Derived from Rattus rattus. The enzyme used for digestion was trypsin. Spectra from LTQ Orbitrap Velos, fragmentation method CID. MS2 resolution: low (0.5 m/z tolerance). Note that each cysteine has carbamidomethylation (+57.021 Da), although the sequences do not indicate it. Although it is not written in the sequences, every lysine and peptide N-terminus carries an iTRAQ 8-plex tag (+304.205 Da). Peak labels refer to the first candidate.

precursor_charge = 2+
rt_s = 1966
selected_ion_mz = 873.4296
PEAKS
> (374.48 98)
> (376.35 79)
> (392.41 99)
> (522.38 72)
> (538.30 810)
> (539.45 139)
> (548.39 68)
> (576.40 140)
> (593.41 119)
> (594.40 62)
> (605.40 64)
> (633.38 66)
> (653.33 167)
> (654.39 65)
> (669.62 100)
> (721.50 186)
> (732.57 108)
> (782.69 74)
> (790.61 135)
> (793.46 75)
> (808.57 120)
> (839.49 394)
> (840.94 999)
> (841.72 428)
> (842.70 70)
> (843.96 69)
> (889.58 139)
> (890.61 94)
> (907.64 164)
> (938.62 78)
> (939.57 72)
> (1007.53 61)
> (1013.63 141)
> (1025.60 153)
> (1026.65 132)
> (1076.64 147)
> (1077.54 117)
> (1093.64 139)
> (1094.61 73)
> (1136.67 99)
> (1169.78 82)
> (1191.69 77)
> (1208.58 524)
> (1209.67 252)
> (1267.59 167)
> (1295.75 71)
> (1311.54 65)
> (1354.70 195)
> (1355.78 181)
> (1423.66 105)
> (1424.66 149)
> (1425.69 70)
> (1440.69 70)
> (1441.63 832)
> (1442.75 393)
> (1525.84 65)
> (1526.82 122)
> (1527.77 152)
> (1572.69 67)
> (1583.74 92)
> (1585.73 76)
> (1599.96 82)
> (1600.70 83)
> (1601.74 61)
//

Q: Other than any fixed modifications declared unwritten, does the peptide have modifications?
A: Nope.

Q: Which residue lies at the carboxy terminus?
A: That is arginine (R).

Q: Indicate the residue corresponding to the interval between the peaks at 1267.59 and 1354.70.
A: With a residue mass of 87.03, serine (S) matches the gap of 87.11.

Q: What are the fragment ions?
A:
538.30 y4
653.33 y5 +D
782.69 y6 +E
839.49 y7 +G
938.62 y8 +V
1025.60 y9 +S
1267.59 y11 +NQ
1354.70 y12 +S
392.41 b1 +S
593.41 b3 +SN
721.50 b4 +Q
808.57 b5 +S
907.64 b6 +V
1093.64 b8 +GE
1208.58 b9 +D
1295.75 b10 +S
1007.53 y9-H2O
1136.67 y10-NH3
576.40 b3-NH3
790.61 b5-H2O
889.58 b6-H2O
1076.64 b8-NH3
1191.69 b9-NH3
1440.69 b11-H2O
1441.63 b11-NH3
539.45 y4 isotope
594.40 b3 isotope
654.39 y5 isotope
1077.54 b8-NH3 isotope
1094.61 b8 isotope
1209.67 b9 isotope
1355.78 y12 isotope
1442.75 b11-NH3 isotope

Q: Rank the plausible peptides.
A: SSNQSVGEDSYLR 99%

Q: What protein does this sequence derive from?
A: Splicing factor, arginine/serine-rich 14 (Predicted) (Sugp2, A6KA71, Rattus norvegicus), residues 89 to 101.

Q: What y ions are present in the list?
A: y4, y5, y6, y7, y8, y9, y11 and y12.

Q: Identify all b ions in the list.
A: b1, b3, b4, b5, b6, b8, b9 and b10.